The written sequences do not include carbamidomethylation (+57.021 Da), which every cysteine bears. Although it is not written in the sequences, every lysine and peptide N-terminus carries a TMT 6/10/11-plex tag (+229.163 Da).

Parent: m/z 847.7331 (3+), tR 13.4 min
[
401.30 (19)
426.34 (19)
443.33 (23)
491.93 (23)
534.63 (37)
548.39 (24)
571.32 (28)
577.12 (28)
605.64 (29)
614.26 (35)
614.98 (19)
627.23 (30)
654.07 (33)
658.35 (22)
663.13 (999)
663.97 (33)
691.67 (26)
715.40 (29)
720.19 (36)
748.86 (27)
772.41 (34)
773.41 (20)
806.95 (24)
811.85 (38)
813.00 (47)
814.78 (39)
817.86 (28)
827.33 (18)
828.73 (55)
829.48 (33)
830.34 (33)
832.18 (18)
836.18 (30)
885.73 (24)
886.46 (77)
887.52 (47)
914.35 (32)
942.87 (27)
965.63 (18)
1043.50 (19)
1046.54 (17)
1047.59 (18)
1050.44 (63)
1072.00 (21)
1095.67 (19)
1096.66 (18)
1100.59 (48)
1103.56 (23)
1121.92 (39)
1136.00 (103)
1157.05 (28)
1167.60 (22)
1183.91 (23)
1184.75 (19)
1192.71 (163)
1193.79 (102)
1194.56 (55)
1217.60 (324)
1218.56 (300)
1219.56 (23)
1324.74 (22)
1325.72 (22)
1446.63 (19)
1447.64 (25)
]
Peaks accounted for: y7 = 571.32, y8 = 658.35, y9 = 715.40, y10 = 772.41, y11 = 829.48, y12 = 886.46, y13 = 1046.54, y14 = 1103.56, y16 = 1217.60, y19 = 1446.63, b2 = 443.33, b9²⁺ = 491.93, b10 = 1095.67, b10²⁺ = 548.39, b13 = 1324.74, b13²⁺ = 663.13, b14²⁺ = 691.67, b15²⁺ = 720.19, b17²⁺ = 828.73, b19²⁺ = 885.73, b27²⁺ = 1136.00, b12-NH3 = 1192.71, y10+i = 773.41, y12+i = 887.52, b12-NH3+i = 1193.79, y16+i = 1218.56, b13+i = 1325.72
Matches:
  GRPPSGGSGLGGDGGGCGGGGSGGGGAPR: 0.99
Calculated mass: 2540.1737 Da
Precursor error: +1.5 ppm
Backbone bonds with an ion: 14 of 28
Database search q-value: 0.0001
Organism: Homo sapiens
Observed mass: 2540.177 Da
Stretches of unproven order: G1-R2, P3-G9, G11-D13, G23-A27, P28-R29

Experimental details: Sampled organism(s): Homo sapiens. Sample conditions: run type: fraction series; strain: Jurkat; material: cells; health: T-cell acute lymphoblastic leukemia cell line; time: 4 hours; tmt channels: vehicle (DMSO) x3, ALV1 1 µM, ALV2 1 µM; fraction: 11. The enzyme used for digestion was trypsin. Spectra from Orbitrap Fusion Lumos, fragmentation method CID. Low-resolution MS/MS; allow 0.5 m/z on fragment masses.